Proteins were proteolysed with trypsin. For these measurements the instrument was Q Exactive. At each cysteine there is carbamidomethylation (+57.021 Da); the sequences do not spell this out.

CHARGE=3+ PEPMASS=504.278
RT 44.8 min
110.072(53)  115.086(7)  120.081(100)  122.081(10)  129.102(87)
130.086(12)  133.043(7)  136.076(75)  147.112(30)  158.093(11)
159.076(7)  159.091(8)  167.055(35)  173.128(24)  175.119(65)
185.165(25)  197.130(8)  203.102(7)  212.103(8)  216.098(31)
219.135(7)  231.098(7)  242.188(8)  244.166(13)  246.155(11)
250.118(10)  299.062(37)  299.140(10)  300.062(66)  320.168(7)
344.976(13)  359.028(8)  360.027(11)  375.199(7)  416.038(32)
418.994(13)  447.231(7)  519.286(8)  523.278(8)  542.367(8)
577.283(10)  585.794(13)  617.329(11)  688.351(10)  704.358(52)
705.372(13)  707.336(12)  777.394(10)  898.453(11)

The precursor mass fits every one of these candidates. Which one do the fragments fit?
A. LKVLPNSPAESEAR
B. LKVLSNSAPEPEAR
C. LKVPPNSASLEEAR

It is C, LKVPPNSASLEEAR. Number of matched b and y ions: 5 for A, 5 for B and 7 for C.

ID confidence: 99%
Matched peaks: y1-NH3 = 158.09, y1 = 175.12, b2 = 242.19, y2 = 246.16, y3 = 375.20, y11-NH3^2 = 577.28, y11^2 = 585.79, y5 = 617.33, y6 = 704.36